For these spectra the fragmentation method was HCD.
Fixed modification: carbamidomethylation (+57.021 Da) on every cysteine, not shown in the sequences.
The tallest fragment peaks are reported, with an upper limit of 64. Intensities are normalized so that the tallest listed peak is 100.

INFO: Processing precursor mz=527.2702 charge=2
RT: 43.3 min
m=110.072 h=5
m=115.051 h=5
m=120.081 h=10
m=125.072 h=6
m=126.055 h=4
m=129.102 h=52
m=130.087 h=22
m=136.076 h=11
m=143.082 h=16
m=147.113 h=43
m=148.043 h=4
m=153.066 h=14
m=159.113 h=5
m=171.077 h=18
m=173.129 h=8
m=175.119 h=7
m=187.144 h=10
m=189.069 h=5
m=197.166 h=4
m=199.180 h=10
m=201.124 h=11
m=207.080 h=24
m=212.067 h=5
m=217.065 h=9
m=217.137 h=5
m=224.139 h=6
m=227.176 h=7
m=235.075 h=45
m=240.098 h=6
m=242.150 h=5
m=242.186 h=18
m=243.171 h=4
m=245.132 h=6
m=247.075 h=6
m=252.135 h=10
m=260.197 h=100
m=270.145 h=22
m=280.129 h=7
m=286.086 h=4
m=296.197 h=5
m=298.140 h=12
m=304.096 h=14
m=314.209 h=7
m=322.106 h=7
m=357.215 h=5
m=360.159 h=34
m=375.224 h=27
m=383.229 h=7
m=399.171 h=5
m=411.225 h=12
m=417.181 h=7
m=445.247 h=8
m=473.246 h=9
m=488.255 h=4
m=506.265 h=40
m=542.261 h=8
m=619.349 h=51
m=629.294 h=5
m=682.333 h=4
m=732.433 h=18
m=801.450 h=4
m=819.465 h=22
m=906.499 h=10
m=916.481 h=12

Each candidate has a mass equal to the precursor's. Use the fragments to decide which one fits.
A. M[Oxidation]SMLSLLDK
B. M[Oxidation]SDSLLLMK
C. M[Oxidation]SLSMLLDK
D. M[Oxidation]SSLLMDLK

Option D. Matched b and y ion counts: 5 for A, 4 for B, 6 for C and 10 for D.

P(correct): 0.99
Fragment annotation:
| m/z | ion |
|---|---|
| 147.113 | y1 |
| 260.197 | y2 |
| 375.224 | y3 |
| 506.265 | y4 |
| 619.349 | y5 |
| 732.433 | y6 |
| 819.465 | y7 |
| 906.499 | y8 |
| 235.075 | b2 |
| 322.106 | b3 |
| 129.102 | y1-H2O |
| 130.087 | y1-NH3 |
| 242.186 | y2-H2O |
| 243.171 | y2-NH3 |
| 357.215 | y3-H2O |
| 488.255 | y4-H2O |
| 801.450 | y7-H2O |
| 171.077 | b2-CH4SO |
| 217.065 | b2-H2O |
| 304.096 | b3-H2O |
| 417.181 | b4-H2O |
| 207.080 | a2 |
| 173.129 | int(SL-CO) |
| 199.180 | int(LL-CO) |
| 201.124 | int(SL) |
| 217.137 | int(LM-CO) |
| 227.176 | int(LL) |
| 245.132 | int(LM) |
| 247.075 | int(MD) |
| 296.197 | int(SLL-H2O) |
| 314.209 | int(SLL) |
| 360.159 | int(LMD) |
| 445.247 | int(SLLM) |
| 473.246 | int(LLMD) |